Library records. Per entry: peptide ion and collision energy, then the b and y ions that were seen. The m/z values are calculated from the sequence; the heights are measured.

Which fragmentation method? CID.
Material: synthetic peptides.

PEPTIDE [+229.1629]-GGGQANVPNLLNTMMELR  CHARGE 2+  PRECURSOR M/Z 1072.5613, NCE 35
(344.21 1) b2
(401.23 3) b3
(417.25 1) y3
(529.29 13) b4
(548.29 2) y4
(600.33 9) b5
(617.82 2) y10^2
(679.33 3) y5
(714.37 65) b6
(715.88 15) y12^2
(780.37 5) y6
(813.44 59) b7
(872.45 1) y15^2
(894.42 14) y7
(910.49 1) b8
(929.47 1) y17^2
(1007.50 11) y8
(1024.54 7) b9
(1120.59 5) y9
(1137.62 8) b10
(1234.63 4) y10
(1250.71 8) b11
(1331.68 100) y11
(1364.75 4) b12
(1430.75 11) y12
(1465.80 2) b13
(1544.79 10) y13
(1596.84 2) b14
(1615.83 6) y14
(1727.88 2) b15
(1800.91 1) y16
(1856.92 5) b16
(1857.93 6) y17
(1970.00 4) b17

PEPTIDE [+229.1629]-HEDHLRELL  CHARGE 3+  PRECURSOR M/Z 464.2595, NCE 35
(132.10 2) y1
(184.12 2) b1^2
(245.19 3) y2
(248.64 6) b2^2
(306.15 48) b3^2
(367.23 30) b1
(374.68 57) b4^2
(390.74 68) y6^2
(431.22 14) b5^2
(448.25 100) y7^2
(496.27 56) b2
(509.28 11) b6^2
(512.77 10) y8^2
(530.33 37) y4
(573.80 57) b7^2
(611.30 68) b3
(630.34 78) b8^2
(643.41 62) y5
(748.36 5) b4
(780.47 21) y6
(895.50 2) y7

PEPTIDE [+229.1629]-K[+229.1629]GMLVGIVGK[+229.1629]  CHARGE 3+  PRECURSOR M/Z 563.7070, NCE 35
(323.23 3) y4^2
(376.28 9) y1
(388.25 22) b3^2
(433.30 58) y2
(444.79 60) b4^2
(494.32 63) b5^2
(522.84 100) b6^2
(532.37 59) y3
(579.38 51) b7^2
(587.43 1) b1
(628.91 39) b8^2
(644.45 2) b2
(645.45 9) y4
(657.42 7) b9^2
(702.47 49) y5
(775.49 2) b3
(801.54 12) y6
(888.57 3) b4
(914.62 3) y7
(987.64 1) b5
(1044.66 3) b6
(1045.66 1) y8
(1157.75 2) b7

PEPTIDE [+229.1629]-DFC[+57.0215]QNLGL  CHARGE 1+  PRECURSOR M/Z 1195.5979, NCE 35
(345.20 5) b1
(492.27 10) b2
(652.30 18) b3
(780.35 31) b4
(851.41 2) y7
(894.40 100) b5
(1007.48 89) b6
(1064.50 52) b7

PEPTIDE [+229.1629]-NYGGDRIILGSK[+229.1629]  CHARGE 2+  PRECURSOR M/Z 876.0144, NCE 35
(344.21 5) b1
(376.28 23) y1
(430.29 1) y6^2
(446.73 7) b6^2
(463.31 5) y2
(503.27 5) b7^2
(507.28 5) b2
(508.34 35) y7^2
(520.33 25) y3
(559.81 3) b8^2
(564.30 4) b3
(594.37 4) y9^2
(616.35 12) b9^2
(621.32 6) b4
(622.88 24) y10^2
(633.41 16) y4
(644.86 3) b10^2
(688.38 11) b11^2
(704.41 21) y11^2
(736.35 100) b5
(746.50 27) y5
(859.58 95) y6
(892.45 14) b6
(1005.53 4) b7
(1015.68 89) y7
(1118.62 23) b8
(1130.71 6) y8
(1187.73 2) y9
(1231.70 19) b9
(1244.75 13) y10
(1288.72 3) b10
(1375.75 22) b11
(1407.82 22) y11

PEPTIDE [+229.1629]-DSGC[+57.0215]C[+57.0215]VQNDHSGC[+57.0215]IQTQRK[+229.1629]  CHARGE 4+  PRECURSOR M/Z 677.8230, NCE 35
(345.20 5) b1
(376.28 6) y1
(381.25 1) y4^2
(432.23 5) b2
(445.27 2) y5^2
(481.93 17) y10^3
(489.25 9) b3
(501.82 3) y6^2
(520.27 3) y11^3
(532.38 2) y2
(558.28 12) y12^3
(581.83 6) y7^2
(600.97 3) y13^3
(610.34 52) y8^2
(633.99 6) y14^3
(649.28 15) b4
(653.86 100) y9^2
(660.44 5) y3
(701.79 11) b10^2
(722.39 75) y10^2
(740.68 1) y16^3
(745.30 11) b11^2
(759.69 2) y17^3
(761.48 1) y4
(773.81 1) b12^2
(778.34 5) b18^3
(779.90 32) y11^2
(788.70 13) y18^3
(809.31 31) b5
(836.92 59) y12^2
(853.83 4) b13^2
(889.54 1) y5
(900.95 22) y13^2
(908.38 22) b6
(910.37 6) b14^2
(950.49 5) y14^2
(974.40 4) b15^2
(1030.50 1) y15^2
(1036.44 10) b7
(1150.48 4) b8
(1167.00 1) b18^2
(1219.68 1) y8
(1265.51 11) b9

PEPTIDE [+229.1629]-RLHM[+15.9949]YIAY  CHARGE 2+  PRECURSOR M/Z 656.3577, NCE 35
(253.12 2) y2
(386.27 3) b1
(392.23 7) b4^2
(473.76 30) b5^2
(499.36 7) b2
(529.27 8) y4
(530.30 73) b6^2
(565.82 100) b7^2
(636.41 7) b3
(783.45 3) b4
(813.36 3) y6
(926.44 2) y7
(946.51 2) b5
(1059.60 3) b6